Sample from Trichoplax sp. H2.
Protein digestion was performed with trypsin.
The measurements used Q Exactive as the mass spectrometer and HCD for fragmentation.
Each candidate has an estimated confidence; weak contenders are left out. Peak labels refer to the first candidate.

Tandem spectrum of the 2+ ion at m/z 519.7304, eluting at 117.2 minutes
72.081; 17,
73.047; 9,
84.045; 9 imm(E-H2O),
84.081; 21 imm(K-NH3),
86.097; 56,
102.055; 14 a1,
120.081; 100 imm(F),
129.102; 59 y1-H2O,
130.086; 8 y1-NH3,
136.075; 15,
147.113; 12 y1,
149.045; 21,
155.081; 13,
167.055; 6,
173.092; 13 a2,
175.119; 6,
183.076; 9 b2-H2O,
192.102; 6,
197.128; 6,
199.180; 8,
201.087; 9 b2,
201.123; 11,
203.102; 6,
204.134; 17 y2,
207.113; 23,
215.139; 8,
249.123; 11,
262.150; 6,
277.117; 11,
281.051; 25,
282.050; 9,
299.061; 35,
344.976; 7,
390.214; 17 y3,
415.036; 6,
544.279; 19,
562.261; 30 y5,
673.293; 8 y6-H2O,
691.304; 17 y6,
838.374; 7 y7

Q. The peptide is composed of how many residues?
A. 9 residues in total.

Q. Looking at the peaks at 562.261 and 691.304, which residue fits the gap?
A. A residue mass of 129.043, that of glutamate (E), matches the observed gap of 129.043.

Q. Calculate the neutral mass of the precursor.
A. 1037.446 Da, which is the difference m/z − 1.00728 multiplied by 2.

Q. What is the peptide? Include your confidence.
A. EAFEGDWGK
Assignment confidence: 0.99

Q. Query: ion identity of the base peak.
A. m/z 120.081: imm(F), the immonium ion of phenylalanine.

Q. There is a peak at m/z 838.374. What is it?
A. Peak at m/z 838.374, assigned y7: the last 7 residues (FEGDWGK), charge 1+.

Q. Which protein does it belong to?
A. 10-formyltetrahydrofolate dehydrogenase (TRIADDRAFT_37496, B3RUH8, Trichoplax adhaerens), residues 489 to 497.